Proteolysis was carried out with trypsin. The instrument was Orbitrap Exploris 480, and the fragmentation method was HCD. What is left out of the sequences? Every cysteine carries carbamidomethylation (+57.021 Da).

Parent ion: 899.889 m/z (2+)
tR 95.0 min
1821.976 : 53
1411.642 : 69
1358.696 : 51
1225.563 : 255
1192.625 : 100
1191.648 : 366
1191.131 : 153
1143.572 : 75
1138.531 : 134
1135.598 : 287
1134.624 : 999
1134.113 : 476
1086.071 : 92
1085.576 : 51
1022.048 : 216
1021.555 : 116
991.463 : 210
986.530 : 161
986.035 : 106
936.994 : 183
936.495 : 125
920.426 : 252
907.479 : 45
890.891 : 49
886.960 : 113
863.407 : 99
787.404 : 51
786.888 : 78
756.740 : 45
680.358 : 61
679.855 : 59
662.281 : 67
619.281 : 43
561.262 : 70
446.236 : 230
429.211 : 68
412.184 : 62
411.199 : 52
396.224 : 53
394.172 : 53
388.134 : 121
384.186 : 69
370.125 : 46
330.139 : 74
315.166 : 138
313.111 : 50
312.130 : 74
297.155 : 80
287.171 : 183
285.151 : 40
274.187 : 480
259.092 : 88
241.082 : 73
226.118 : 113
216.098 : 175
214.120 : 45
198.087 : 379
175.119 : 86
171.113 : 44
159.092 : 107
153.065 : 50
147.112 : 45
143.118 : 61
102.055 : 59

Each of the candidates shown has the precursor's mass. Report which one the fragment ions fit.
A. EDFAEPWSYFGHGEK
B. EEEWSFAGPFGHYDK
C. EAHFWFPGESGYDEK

B - EEEWSFAGPFGHYDK. Matched b and y ions by option: 1 for A, 10 for B and 1 for C.

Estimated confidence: 0.99
Peak annotations:
102.055: a_1
147.112: y_1
159.092: immonium W
226.118: internal AGP
241.082: b_2-H2O
259.092: b_2
370.125: b_3-H2O
388.134: b_3
561.262: y_10-NH3^2
619.281: y_5
863.407: y_7
890.891: precursor-H2O^2
920.426: y_8
991.463: y_9
1138.531: y_10
1225.563: y_11
1411.642: y_12